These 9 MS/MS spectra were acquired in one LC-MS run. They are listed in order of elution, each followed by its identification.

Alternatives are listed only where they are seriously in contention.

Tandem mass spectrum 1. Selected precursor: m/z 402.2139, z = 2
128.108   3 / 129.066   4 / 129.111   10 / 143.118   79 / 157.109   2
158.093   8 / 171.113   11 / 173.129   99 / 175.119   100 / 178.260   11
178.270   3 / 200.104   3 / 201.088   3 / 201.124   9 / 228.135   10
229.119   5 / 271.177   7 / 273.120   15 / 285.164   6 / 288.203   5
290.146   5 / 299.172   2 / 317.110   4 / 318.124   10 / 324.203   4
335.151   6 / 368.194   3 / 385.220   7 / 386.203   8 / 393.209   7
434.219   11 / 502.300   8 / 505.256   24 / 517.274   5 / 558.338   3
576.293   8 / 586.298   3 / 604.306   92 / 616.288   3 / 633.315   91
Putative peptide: GIGAAVC(cam)R
Posterior probability: 0.99
Annotation:
int GA: 129.066
a2: 143.118
y1-18: 157.109
y1-17: 158.093
b2: 171.113
y1: 175.119
int GAA: 200.104
b3: 228.135
a4: 271.177
b4: 299.172
y2-17: 318.124
y2: 335.151
prec-18^2: 393.209
y3: 434.219
y4: 505.256
y5: 576.293
y6-17: 616.288
y6: 633.315

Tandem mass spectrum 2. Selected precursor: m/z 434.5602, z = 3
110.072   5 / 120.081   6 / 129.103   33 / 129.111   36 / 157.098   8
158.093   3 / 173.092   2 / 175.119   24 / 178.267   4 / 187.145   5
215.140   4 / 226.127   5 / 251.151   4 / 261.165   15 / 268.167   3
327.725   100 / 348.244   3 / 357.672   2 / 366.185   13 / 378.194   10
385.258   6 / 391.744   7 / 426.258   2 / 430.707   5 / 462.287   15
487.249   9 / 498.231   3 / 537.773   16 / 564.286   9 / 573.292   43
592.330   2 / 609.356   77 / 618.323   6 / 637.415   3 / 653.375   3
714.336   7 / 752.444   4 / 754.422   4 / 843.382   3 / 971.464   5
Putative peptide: GVATIEPMRGDR
Posterior probability: 0.99
Annotation:
a2: 129.103
b2: 157.098
y1-17: 158.093
y1: 175.119
y6-17^2: 357.672
y6^2: 366.185
y7^2: 430.707
y8^2: 487.249
y9^2: 537.773
b11^2: 564.286
y10^2: 573.292
y6-17: 714.336
y7-17: 843.382

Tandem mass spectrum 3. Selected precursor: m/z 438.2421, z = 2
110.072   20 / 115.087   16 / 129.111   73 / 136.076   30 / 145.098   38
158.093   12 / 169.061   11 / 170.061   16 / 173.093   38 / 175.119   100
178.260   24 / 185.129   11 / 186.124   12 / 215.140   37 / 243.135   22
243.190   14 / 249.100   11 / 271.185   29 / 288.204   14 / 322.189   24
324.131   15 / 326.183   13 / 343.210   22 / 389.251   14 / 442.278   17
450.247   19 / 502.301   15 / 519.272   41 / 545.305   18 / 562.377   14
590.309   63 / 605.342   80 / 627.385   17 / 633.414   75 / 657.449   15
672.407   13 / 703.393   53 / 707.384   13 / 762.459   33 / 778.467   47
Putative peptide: TALAAC(cam)IR
Posterior probability: 0.99
Annotation:
a2: 145.098
y1-17: 158.093
b2: 173.093
y1: 175.119
y2: 288.204
y4: 519.272
y5: 590.309
y6: 703.393

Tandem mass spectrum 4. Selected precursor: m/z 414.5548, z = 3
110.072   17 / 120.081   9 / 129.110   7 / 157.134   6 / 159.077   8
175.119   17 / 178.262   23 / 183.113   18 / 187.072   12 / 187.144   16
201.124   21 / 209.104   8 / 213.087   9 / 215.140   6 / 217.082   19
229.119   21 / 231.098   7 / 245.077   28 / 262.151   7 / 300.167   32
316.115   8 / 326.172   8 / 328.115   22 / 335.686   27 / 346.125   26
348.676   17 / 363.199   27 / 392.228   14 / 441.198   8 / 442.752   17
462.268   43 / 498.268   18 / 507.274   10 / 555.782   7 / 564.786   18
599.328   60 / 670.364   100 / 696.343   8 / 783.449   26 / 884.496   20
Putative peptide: LDETIAHVTSR
Posterior probability: 0.99
Annotation:
imm H: 110.072
y1: 175.119
int TI-28: 187.144
a2: 201.124
int AH: 209.104
int ET-18: 213.087
int TI: 215.140
int DE-28: 217.082
b2: 229.119
int ET: 231.098
int DE: 245.077
y2: 262.151
y5^2: 300.167
int DET-18: 328.115
y6^2: 335.686
int DET: 346.125
y3: 363.199
y7^2: 392.228
b4-18: 441.198
y8^2: 442.752
y4: 462.268
y9-18^2: 498.268
y9^2: 507.274
y10-18^2: 555.782
y10^2: 564.786
y5: 599.328
y6: 670.364
y7: 783.449
y8: 884.496

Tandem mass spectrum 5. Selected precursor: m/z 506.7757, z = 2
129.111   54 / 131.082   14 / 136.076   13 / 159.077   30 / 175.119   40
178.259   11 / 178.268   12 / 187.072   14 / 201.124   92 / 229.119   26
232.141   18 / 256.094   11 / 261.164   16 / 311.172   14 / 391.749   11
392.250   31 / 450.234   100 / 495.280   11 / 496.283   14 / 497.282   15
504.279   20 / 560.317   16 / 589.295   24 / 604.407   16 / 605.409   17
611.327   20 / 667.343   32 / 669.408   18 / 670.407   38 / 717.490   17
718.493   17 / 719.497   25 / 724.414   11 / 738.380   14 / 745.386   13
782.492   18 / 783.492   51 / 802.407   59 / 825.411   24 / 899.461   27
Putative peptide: IPGGVLEDGR
Posterior probability: 0.99
Annotation:
y1: 175.119
y2: 232.141
int PGGV: 311.172
y9^2: 450.234
y5: 589.295
y7: 745.386
y8: 802.407
y9: 899.461

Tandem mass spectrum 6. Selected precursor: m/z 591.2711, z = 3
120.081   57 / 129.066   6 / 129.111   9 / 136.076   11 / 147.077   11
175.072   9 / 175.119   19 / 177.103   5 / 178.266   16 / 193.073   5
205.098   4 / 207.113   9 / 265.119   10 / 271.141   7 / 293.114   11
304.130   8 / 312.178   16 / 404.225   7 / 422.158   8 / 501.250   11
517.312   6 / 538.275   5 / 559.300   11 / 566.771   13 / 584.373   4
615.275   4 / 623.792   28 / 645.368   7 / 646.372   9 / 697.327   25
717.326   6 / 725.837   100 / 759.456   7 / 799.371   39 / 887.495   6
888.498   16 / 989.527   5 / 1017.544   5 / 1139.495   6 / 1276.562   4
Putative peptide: SSFGFNMGSYRPEHR
Posterior probability: 0.99
Annotation:
imm F: 120.081
imm Y: 136.076
a2: 147.077
b2: 175.072
y1: 175.119
int FG-28: 177.103
int FG: 205.098
b3-18: 304.130
y2: 312.178
y8^2: 501.250
y4: 538.275
y9^2: 566.771
y10-17^2: 615.275
y10^2: 623.792
y11^2: 697.327
y12-17^2: 717.326
y12^2: 725.837
y13^2: 799.371

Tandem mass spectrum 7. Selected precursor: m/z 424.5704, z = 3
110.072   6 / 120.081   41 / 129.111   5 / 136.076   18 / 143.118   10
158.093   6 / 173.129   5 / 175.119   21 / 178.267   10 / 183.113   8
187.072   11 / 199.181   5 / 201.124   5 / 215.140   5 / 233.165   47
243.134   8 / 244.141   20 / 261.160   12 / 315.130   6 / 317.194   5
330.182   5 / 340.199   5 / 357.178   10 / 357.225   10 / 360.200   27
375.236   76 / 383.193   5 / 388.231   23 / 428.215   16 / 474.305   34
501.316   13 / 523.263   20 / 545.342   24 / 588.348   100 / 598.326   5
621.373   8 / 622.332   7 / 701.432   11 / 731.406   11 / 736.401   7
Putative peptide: IENALGEAVLSR
Posterior probability: 0.99
Annotation:
y1-17: 158.093
y1: 175.119
a2: 215.140
b2: 243.134
y2-18: 244.141
int ENA: 315.130
b3: 357.178
y3-18: 357.225
y3: 375.236
b4: 428.215
y4: 474.305
y5: 545.342
b6: 598.326
y7: 731.406

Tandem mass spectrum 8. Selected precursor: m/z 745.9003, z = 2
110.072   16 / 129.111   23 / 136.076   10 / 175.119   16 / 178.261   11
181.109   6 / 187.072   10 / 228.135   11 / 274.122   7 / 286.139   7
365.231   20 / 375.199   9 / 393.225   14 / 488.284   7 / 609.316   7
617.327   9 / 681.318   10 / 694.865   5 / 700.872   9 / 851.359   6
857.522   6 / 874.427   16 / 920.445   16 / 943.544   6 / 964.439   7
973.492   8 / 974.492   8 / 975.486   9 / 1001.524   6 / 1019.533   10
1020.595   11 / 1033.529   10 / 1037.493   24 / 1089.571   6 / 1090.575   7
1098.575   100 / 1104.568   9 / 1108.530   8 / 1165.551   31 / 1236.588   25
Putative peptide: LAAHPYFQQLFR
Posterior probability: 0.90
Annotation:
imm H: 110.072
imm Y: 136.076
y1: 175.119
a4: 365.231
b4: 393.225
y7: 1001.524
y8: 1098.575

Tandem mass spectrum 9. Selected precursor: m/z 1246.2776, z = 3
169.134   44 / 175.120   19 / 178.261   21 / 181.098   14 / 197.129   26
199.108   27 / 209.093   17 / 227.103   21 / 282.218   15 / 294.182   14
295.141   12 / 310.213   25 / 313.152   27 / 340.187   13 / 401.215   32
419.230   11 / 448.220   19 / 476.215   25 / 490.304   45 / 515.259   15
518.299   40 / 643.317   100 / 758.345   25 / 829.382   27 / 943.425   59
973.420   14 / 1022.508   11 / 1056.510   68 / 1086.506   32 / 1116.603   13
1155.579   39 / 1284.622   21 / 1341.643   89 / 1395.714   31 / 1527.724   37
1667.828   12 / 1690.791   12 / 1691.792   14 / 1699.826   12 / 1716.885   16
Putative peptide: EPIPVLPTVHYNM(ox)GGIPTNYWGEVLNADGANPER
Posterior probability: 0.90
Annotation:
int PV-28: 169.134
y1: 175.120
int PV: 197.129
a2: 199.108
b2-18: 209.093
b2: 227.103
int PTN-18: 295.141
int IPV: 310.213
int PTN: 313.152
b3: 340.187
y3: 401.215
b4-18: 419.230
int PTNY: 476.215
y4: 515.259
b5-18: 518.299
y6: 643.317
y7: 758.345
y8: 829.382
y9: 943.425
y10: 1056.510
y11: 1155.579
y12: 1284.622
y13: 1341.643
y14: 1527.724
y15: 1690.791
y15 isotope: 1691.792
b16-18: 1716.885

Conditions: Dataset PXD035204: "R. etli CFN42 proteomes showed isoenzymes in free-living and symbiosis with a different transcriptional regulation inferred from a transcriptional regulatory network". The analysed material came from Rhizobium etli CFN 42. Conditions of this sample: strain: CFN42; material: free-living cells; setting: free-living culture; time: 6 h growth; medium: minimal medium with ammonium chloride and succinate. Proteins were proteolysed with trypsin. The mass spectrometer used was LTQ, with HCD as the fragmentation method.